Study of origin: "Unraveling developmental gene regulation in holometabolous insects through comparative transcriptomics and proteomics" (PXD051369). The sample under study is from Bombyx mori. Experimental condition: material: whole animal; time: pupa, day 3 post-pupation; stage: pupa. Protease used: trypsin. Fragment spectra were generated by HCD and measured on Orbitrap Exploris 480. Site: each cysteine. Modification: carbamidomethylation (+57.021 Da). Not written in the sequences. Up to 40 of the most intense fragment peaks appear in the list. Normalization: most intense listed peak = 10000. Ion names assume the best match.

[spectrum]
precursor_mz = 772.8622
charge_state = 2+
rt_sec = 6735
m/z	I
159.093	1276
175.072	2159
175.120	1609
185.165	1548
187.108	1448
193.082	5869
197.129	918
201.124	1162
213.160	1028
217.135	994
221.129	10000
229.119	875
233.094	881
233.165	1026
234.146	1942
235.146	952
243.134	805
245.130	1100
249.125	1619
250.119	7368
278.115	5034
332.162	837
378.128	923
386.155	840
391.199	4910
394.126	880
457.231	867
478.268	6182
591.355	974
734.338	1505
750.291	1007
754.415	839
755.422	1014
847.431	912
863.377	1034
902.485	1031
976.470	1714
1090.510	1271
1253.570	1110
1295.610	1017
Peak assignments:
  175.072 y2-H2O
  187.108 internal VS
  193.082 y2
  201.124 internal LD-CO
  229.119 internal LD
  243.134 internal LE
  250.119 a2
  278.115 b2
  391.199 b3
  457.231 internal ILDD
  734.338 b6
  847.431 b7
  976.470 b8
  1090.510 b9
  1253.570 b10
Call: NYILDDLENYVSS (99%)
Mods: none
Molecular formula: C68H101N15O26
Calculated monoisotopic mass: 1543.7042 Da
Precursor mass error: +3.6 ppm
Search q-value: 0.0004
Source protein: Odorant binding protein (fmxg11J9, C0SQ82)
Location: 247-259
Organism: Bombyx mori
Precursor neutral mass: 1543.710 Da
Residues the ladder does not order: N1-Y2, L4-D6